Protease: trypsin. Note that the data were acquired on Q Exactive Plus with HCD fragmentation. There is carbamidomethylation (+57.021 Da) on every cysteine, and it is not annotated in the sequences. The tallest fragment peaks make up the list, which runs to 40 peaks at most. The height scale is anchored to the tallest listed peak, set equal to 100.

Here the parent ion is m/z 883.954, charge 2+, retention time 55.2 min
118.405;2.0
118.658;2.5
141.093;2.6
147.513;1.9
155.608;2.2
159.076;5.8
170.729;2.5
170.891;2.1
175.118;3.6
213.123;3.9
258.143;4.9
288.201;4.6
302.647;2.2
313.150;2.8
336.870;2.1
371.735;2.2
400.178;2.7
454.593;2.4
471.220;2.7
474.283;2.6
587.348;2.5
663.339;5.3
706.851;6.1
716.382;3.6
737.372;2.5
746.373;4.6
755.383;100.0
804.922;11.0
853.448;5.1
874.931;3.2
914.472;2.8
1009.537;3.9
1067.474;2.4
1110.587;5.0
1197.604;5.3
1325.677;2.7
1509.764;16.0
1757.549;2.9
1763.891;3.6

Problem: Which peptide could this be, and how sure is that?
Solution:
* SAVPSGASTGVHEAVELR - firm, 99%

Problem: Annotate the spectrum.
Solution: {"b2": 159.076, "y1": 175.118, "b3": 258.143, "y2": 288.201, "internal-PSGA": 313.150, "internal-PSGAS": 400.178, "y5": 587.348, "y13++": 663.339, "y14++": 706.851, "y6": 716.382, "y15-H2O++": 746.373, "y15++": 755.383, "y16++": 804.922, "y7": 853.448, "y9": 1009.537, "y10": 1110.587, "y11": 1197.604, "y13": 1325.677, "y15": 1509.764}